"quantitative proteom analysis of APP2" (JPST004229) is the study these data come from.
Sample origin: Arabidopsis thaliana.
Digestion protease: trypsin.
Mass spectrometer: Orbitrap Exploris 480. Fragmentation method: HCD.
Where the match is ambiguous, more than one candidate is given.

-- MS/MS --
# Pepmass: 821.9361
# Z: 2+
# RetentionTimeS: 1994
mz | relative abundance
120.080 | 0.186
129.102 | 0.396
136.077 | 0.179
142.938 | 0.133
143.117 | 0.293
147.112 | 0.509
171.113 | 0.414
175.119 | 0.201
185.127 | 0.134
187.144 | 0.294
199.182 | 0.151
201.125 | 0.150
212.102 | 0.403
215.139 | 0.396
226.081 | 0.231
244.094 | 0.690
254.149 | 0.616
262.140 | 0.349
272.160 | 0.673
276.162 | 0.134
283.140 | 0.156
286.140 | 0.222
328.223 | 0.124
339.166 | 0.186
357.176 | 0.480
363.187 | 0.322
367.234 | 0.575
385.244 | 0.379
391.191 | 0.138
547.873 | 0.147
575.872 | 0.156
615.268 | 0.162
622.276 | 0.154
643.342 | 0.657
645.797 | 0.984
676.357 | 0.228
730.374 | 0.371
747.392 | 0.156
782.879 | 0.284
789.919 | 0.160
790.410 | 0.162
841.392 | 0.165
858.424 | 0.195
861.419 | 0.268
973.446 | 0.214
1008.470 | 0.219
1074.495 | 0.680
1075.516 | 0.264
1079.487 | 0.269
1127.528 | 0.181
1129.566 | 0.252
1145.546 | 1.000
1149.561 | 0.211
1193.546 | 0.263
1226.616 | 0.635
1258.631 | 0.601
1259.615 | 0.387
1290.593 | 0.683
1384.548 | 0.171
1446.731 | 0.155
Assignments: 147.112 (y(1) +K) | 643.342 (y(7)) | 730.374 (y(8) +S) | 858.424 (y(9) +Q) | 973.446 (y(10) +D) | 1074.495 (y(11) +T) | 1145.546 (y(12) +A) | 1258.631 (y(13) +I) | 171.113 (b(2) +AV) | 272.160 (b(3) +T) | 385.244 (b(4) +I) | 129.102 (y(1)-H2O) | 201.125 (y(2)-NH3) | 357.176 (y(8)-NH3++) | 841.392 (y(9)-NH3) | 1127.528 (y(12)-H2O) | 254.149 (b(3)-H2O) | 367.234 (b(4)-H2O) | 143.117 (a(2)) | 185.127 (int IA) | 187.144 (int TI-CO) | 215.139 (int TI) | 244.094 (int DQ) | 328.223 (int TII) | 339.166 (int PSGP)
Sequence: AVTIIATDQSPSGPSAK (confidence 99%)
Mods: none
Elemental formula: C70H119N19O26
Theoretical neutral mass: 1641.8574 Da
Intensity explained: 53%
Bonds covered: 10 of 16
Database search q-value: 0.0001
Source protein: Expansin-B1 (EXPB1, Q9SKU2)
Protein positions: 108-124